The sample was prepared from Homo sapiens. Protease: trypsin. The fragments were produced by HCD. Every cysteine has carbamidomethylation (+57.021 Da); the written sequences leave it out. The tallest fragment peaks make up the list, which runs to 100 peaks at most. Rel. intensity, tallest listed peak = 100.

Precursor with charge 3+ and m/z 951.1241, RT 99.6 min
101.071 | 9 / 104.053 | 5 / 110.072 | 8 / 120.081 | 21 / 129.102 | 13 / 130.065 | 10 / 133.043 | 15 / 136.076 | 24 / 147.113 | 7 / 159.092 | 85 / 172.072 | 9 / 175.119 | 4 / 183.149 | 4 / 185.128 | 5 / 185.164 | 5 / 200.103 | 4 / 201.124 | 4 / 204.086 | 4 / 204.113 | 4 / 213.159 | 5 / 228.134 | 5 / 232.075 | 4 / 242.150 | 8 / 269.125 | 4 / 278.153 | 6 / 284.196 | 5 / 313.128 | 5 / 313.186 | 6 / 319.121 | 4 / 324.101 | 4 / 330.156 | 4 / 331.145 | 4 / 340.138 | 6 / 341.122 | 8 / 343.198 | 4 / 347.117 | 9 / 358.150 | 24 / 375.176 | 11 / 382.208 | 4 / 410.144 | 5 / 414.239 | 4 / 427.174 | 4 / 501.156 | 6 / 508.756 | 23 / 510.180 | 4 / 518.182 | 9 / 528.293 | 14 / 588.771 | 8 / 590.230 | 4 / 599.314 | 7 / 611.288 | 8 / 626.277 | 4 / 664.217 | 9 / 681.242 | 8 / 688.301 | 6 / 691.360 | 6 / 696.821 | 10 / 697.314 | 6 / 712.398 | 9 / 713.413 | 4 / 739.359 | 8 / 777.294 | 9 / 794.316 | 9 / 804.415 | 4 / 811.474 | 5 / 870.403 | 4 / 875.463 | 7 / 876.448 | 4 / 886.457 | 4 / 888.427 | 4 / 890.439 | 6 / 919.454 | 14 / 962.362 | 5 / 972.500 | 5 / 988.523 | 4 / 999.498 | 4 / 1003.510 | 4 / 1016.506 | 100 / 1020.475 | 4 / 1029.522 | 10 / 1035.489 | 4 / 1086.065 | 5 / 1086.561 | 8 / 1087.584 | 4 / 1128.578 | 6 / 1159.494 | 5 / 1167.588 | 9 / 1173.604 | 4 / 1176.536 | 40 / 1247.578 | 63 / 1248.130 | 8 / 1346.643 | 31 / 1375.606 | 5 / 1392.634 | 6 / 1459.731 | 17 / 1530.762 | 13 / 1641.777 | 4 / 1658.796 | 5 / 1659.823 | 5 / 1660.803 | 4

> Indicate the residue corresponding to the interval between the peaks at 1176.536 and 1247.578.
Between the peaks lies a gap of 71.042, matching alanine (A), for which the residue mass is 71.037.

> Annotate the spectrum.
y1 +K = 147.113, y2 +M = 278.153, y4 +HL = 528.293, y5 +Y = 691.360, y7 +PM = 919.454, y8 +P = 1016.506, y8(2+) = 508.756, y9 +C = 1176.536, y9(2+) = 588.771, y10 +A = 1247.578, y11 +V = 1346.643, y12 +L = 1459.731, y13 +A = 1530.762, y15(2+) +LQ = 886.457, y17(2+) +AT = 972.500, y18(2+) +N = 1029.522, y19(2+) +I = 1086.065, y20(2+) +Y = 1167.588, b2 +GN = 172.072, b3 +W = 358.150, b4 +C = 518.182, b5 +Y = 681.242, b12 = 1392.634, y1-H2O = 129.102, b3-H2O = 340.138, b3-NH3 = 341.122, b4-NH3 = 501.156, b5-NH3 = 664.217, b6-NH3 = 777.294, b12-NH3 = 1375.606, a3 = 330.156, int. AL = 185.128, int. LV-CO = 185.164, int. QA = 200.103, int. LV = 213.159, int. IN = 228.134, int. AC = 232.075, int. LQ = 242.150, int. ALV = 284.196, int. LQA = 313.186, int. WC-CO = 319.121, int. CY = 324.101, int. VAC = 331.145, int. TLQ = 343.198, int. WC = 347.117, int. WCY = 510.180, int. PPMYH = 626.277, int. PPMYHL = 739.359, imm Q = 101.071, imm M = 104.053, imm H = 110.072, imm C(cam) = 133.043, imm Y = 136.076, imm W = 159.092, y19(2+) iso1 = 1086.561

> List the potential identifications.
1. GNWCYINATLQALVACPPMYHLMK - 0.99